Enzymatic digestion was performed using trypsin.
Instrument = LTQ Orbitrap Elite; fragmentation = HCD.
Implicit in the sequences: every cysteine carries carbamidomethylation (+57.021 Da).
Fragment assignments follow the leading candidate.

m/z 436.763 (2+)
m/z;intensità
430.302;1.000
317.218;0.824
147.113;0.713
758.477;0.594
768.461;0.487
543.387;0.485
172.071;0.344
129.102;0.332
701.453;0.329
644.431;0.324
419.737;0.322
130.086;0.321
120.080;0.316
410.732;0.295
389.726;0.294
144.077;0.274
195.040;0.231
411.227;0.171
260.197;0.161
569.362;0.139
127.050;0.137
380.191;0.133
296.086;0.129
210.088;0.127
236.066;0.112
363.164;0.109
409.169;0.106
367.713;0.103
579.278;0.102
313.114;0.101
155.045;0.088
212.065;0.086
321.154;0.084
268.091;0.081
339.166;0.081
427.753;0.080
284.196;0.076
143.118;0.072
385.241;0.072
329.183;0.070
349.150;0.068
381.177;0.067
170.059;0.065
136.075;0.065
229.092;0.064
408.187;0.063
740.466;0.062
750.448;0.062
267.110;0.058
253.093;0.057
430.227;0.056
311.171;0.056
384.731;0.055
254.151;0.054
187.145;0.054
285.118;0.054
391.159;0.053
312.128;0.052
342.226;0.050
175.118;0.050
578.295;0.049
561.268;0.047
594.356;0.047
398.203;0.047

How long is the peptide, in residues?
It has 9 residues.

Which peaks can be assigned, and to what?
147.113: y1 +K, 260.197: y2 +L, 317.218: y3 +G, 430.302: y4 +L, 543.387: y5 +L, 644.431: y6 +T, 701.453: y7 +G, 758.477: y8 +G, 172.071: b2 +NG, 229.092: b3 +G, 129.102: y1-H2O, 130.086: y1-NH3, 342.226: y7-H2O++, 740.466: y8-H2O, 155.045: b2-NH3, 212.065: b3-NH3, 312.128: b4-H2O, 313.114: b4-NH3, 144.077: a2, 427.753: prec-H2O++, 284.196: int LLG, 329.183: int GGTL, 385.241: int GTLL

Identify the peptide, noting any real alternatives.
NGGTLLGLK, very strong

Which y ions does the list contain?
y1, y2, y3, y4, y5, y6, y7 and y8.

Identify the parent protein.
Alpha-2-macroglobulin (A2M, P01023), residues 483 to 491.

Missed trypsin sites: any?
No missed cleavages.

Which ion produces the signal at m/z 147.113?
The m/z 147.113 peak is y1, meaning the last residue (K), charge 1+.